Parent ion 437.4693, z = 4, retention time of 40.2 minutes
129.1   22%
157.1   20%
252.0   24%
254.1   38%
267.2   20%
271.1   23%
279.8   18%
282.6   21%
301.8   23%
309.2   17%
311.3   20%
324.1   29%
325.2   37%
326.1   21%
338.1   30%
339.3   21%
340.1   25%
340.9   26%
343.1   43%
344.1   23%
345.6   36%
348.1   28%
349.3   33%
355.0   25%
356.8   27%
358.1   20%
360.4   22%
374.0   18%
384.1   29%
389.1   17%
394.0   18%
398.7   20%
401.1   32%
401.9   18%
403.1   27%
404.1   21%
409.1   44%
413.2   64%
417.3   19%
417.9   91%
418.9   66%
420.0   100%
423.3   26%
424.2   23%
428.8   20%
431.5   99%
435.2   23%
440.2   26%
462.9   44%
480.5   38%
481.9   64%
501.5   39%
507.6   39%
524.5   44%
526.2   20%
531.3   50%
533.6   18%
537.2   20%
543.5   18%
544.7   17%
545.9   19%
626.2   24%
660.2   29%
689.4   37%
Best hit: NRPRPS[+79.9663]GNEGAIRDK
Estimated probability: 99%
Modified residues: phosphorylation on S6 | Theoretical neutral mass: 1745.8322 Da | Matched intensity: 22% | Bonds covered: 4 of 14 | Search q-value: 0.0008 | Protein: Suppressor protein STM1 (STM1, P39015) | Position in protein: 50-64 | Taxon: Saccharomyces cerevisiae
Peak identities:
129.1   22% [y1-H2O+]
157.1   20% [none]
252.0   24% [none]
254.1   38% [none]
267.2   20% [none]
271.1   23% [b2+]
279.8   18% [none]
282.6   21% [none]
301.8   23% [y5++ or y8+++]
309.2   17% [none]
311.3   20% [b5++]
324.1   29% [none]
325.2   37% [none]
326.1   21% [none]
338.1   30% [none]
339.3   21% [none]
340.1   25% [a3+]
340.9   26% [none]
343.1   43% [none]
344.1   23% [none]
345.6   36% [none]
348.1   28% [none]
349.3   33% [none]
355.0   25% [none]
356.8   27% [none]
358.1   20% [none]
360.4   22% [none]
374.0   18% [none]
384.1   29% [none]
389.1   17% [none]
394.0   18% [none]
398.7   20% [none]
401.1   32% [none]
401.9   18% [none]
403.1   27% [none]
404.1   21% [none]
409.1   44% [none]
413.2   64% [prec-H3PO4++++]
417.3   19% [none]
417.9   91% [none]
418.9   66% [none]
420.0   100% [none]
423.3   26% [b7++]
424.2   23% [none]
428.8   20% [none]
431.5   99% [b8-H3PO4++]
435.2   23% [none]
440.2   26% [none]
462.9   44% [none]
480.5   38% [y9++ or b8++]
481.9   64% [none]
501.5   39% [none]
507.6   39% [none]
524.5   44% [b10-H3PO4++ or b4+]
526.2   20% [none]
531.3   50% [y4+]
533.6   18% [none]
537.2   20% [none]
543.5   18% [none]
544.7   17% [none]
545.9   19% [none]
626.2   24% [none]
660.2   29% [none]
689.4   37% [none]

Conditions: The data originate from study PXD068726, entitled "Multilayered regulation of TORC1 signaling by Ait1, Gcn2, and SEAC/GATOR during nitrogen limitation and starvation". This sample is of Saccharomyces cerevisiae origin. The digest was prepared with trypsin. Spectra from Orbitrap Fusion Lumos. Fragment masses are of low resolution, good to about 0.5 m/z.